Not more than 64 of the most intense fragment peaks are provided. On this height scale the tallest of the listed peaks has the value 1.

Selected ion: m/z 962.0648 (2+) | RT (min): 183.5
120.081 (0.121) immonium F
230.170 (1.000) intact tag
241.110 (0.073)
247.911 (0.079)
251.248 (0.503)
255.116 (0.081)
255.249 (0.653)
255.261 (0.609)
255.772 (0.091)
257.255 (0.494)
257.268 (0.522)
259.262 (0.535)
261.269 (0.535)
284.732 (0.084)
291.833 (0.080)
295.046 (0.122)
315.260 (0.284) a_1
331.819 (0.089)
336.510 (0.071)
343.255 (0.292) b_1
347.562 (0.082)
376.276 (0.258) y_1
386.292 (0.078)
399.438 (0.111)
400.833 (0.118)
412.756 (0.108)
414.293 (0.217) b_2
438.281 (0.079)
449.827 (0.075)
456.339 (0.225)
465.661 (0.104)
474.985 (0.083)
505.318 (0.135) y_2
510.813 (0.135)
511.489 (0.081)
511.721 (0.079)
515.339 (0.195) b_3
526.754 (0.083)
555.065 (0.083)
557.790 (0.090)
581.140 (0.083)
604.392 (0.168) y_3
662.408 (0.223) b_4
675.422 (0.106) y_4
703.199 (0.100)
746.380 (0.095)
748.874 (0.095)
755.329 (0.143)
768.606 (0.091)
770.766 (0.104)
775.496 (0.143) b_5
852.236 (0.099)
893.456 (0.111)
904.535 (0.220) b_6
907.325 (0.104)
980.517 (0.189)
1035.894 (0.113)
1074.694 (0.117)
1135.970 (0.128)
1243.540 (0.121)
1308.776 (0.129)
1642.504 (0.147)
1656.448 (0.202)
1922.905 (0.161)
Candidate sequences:
1) [TMT6plex]-LATFIETAATAVEK[TMT6plex] (confidence 99%)
Modifications: a TMT 6/10/11-plex tag on the N-terminus and a TMT 6/10/11-plex tag on K14
Error: +1.1 ppm
Explained intensity: 28%
Bond coverage: 10 of 13
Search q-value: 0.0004
Protein match: 4a-hydroxytetrahydrobiopterin dehydratase (MGAL_10B048599, A0A8B6FVC2)
Observed mass: 1922.115 Da
Order not fixed by the main ion series: T7-T10

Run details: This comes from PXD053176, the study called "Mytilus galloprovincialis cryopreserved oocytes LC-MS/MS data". Sampled organism(s): Mytilus galloprovincialis. Sample conditions: material: oocytes; multiplexed conditions: seawater control, DMSO 1.5 M, ethylene glycol 1.5 M, each cryoprotectant with flash freezing or monitored slow freezing; fraction: 6. Proteins were subjected to digestion with trypsin. These spectra were measured on LTQ Orbitrap Elite.